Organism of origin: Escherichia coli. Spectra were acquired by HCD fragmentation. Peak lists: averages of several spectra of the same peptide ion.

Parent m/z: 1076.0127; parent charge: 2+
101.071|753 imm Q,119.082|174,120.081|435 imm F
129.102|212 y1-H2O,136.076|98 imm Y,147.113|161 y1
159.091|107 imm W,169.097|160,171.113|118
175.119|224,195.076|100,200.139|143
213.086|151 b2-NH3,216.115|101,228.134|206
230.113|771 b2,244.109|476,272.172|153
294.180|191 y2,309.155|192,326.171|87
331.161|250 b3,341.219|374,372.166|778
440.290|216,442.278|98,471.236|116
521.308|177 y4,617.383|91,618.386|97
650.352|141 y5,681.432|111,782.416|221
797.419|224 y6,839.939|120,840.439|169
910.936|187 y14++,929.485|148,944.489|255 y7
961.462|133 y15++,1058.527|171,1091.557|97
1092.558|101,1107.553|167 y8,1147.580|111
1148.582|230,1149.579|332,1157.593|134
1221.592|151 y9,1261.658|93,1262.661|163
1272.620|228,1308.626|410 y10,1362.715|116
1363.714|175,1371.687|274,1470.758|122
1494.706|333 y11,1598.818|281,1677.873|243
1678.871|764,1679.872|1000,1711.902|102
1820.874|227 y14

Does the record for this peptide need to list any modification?
No, nothing to report.

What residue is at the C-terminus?
Lysine (K).

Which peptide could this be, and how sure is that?
* TQTPTQWSNYFFENLFK | 0.99

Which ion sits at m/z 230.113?
m/z 230.113: b2, the first 2 residues (TQ), charge 1+.

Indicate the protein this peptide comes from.
Catalase-peroxidase (katG, P13029), residues 319 to 335.